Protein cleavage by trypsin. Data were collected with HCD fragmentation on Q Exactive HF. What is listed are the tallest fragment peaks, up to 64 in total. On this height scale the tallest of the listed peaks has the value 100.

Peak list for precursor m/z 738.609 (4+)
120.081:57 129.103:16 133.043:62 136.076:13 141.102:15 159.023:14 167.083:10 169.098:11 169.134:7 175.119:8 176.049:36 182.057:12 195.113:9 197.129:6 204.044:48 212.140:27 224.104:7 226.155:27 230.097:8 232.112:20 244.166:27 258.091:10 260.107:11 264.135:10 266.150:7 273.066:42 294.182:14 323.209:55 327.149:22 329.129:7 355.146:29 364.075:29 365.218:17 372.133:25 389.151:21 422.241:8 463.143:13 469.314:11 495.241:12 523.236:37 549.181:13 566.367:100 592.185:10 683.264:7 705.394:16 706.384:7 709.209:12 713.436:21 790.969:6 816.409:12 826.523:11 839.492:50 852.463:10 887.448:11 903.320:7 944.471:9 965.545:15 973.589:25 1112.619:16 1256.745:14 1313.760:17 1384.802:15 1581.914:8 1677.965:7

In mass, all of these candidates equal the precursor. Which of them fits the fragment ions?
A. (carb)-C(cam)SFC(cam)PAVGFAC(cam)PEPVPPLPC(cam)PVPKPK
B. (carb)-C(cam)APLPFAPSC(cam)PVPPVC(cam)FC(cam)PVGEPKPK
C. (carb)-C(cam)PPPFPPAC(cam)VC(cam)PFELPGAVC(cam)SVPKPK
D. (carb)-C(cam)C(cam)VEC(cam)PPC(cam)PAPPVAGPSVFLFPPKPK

Which one? D, (carb)-C(cam)C(cam)VEC(cam)PPC(cam)PAPPVAGPSVFLFPPKPK.

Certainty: high, 90%
Ions assigned: 244.17 (y2), 469.31 (y4), 566.37 (y5), 713.44 (y6), 826.52 (y7), 973.59 (y8), 1256.75 (y11), 1313.76 (y12), 1384.80 (y13), 790.97 (y15^2), 1677.97 (y16), 839.49 (y16^2), 204.04 (b1), 364.08 (b2), 463.14 (b3), 592.19 (b4), 129.10 (y1-H2O), 226.16 (y2-H2O), 176.05 (a1), 141.10 (internal-PA-CO), 169.10 (internal-PA), 169.13 (internal-PV-CO), 195.11 (internal-PP), 197.13 (internal-PV), 230.10 (internal-C(cam)P-CO), 232.11 (internal-C(cam)V-CO), 258.09 (internal-C(cam)P), 260.11 (internal-C(cam)V), 266.15 (internal-PAP), 294.18 (internal-PPV), 323.21 (internal-PPK), 329.13 (internal-C(cam)PA), 355.15 (internal-C(cam)PP), 365.22 (internal-APPV), 389.15 (internal-C(cam)VE), 422.24 (internal-PPVAG), 523.24 (internal-PPC(cam)PA), 549.18 (internal-C(cam)VEC(cam)), 120.08 (immonium F), 133.04 (immonium C(cam))